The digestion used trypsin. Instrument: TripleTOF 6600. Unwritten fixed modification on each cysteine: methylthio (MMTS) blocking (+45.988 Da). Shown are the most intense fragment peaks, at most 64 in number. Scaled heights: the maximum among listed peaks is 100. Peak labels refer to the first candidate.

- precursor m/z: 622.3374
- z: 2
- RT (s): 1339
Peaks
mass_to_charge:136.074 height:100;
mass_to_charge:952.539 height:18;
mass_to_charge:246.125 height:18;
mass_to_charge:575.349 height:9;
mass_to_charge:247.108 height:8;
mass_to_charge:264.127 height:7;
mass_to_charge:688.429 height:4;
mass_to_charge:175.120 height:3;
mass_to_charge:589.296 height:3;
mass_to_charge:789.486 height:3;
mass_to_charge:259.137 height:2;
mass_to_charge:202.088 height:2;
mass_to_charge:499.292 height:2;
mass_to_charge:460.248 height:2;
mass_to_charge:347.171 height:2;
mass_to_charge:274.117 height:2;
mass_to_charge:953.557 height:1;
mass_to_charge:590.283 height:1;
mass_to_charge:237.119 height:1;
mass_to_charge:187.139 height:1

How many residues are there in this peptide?
Its length is 10 residues.

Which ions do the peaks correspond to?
{"immonium Y": 136.074, "y1": 175.120, "y2-NH3": 259.137, "a2": 264.127, "b2-H2O": 274.117, "y5": 575.349, "y6": 688.429, "y7": 789.486, "y8": 952.539, "y8 13C": 953.557}

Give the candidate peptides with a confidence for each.
QYYTLSVLTR (prob. 99%)